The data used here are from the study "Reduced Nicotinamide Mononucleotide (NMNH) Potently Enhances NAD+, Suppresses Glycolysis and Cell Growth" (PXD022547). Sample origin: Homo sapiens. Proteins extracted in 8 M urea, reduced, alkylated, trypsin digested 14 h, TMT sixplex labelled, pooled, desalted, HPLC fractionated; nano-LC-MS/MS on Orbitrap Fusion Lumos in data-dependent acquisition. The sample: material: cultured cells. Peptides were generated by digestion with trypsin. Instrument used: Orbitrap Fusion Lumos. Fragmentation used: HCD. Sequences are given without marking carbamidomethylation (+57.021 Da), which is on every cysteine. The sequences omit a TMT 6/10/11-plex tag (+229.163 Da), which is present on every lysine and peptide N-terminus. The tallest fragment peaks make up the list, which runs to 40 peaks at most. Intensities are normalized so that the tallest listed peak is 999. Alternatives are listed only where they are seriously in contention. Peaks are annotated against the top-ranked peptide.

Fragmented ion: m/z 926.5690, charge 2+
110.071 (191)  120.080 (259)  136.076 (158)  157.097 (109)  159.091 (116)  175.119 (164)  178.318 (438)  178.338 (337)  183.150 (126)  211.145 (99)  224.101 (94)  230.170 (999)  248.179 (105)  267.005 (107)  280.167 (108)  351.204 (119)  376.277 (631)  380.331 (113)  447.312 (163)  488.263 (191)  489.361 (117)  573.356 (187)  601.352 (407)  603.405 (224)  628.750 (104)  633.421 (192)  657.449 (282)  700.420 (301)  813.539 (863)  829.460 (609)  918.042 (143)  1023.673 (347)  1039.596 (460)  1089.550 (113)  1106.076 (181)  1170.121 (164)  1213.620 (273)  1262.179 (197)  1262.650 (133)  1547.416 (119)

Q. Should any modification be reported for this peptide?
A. No, none to report.

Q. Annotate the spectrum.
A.
376.277,y1 +K
489.361,y2 +I
603.405,y3 +N
813.539,y5 +PL
1023.673,y7 +PI
488.263,b4
601.352,b5 +I
700.420,b6 +V
829.460,b7 +E
1039.596,b9 +PI
573.356,a5
918.042,prec-NH3++
183.150,internal PI-CO
211.145,internal PI
230.170,cleaved tag

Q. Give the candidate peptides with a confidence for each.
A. SGGGIVEPIPLNIK (confidence 99%)

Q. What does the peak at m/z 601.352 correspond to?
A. The peak at m/z 601.352 is the ion b5, which here means the first 5 residues (SGGGI), charge 1+.